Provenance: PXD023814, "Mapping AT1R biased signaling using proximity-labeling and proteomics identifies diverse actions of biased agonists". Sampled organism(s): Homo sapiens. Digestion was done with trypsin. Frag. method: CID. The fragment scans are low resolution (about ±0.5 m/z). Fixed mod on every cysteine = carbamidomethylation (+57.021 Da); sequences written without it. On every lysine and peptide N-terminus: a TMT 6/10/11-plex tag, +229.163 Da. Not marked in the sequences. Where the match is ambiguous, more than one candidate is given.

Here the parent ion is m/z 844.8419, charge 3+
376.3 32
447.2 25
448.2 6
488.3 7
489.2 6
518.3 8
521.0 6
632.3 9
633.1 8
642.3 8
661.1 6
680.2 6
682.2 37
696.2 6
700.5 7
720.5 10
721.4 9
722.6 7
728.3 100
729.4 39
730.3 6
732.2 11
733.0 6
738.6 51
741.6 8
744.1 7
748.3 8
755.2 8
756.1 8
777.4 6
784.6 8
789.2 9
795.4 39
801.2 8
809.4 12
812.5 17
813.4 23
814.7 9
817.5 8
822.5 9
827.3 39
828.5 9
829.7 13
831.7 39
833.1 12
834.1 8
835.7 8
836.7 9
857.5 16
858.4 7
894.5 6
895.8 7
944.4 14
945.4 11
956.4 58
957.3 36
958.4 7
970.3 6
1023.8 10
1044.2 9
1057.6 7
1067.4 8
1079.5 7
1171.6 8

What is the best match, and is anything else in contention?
{"SGPVSVAEPPLVLLSEPLAAK": "99%"}

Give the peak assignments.
376.3 = y1; 447.2 = y2; 448.2 = y2 isotope; 518.3 = y3; 632.3 = b11(2+); 682.2 = b12(2+); 728.3 = y5; 729.4 = y5 isotope; 738.6 = b13(2+); 789.2 = y13(2+); 795.4 = b14(2+); 809.4 = b7-H2O; 827.3 = b7; 828.5 = b7 isotope; 857.5 = y6; 858.4 = y6 isotope; 944.4 = y7; 956.4 = b8; 957.3 = b8 isotope; 1057.6 = y8

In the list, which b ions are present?
b7, b8, b11, b12, b13 and b14.

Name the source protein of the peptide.
Protein ELFN1 (ELFN1, P0C7U0), residues 588 to 608.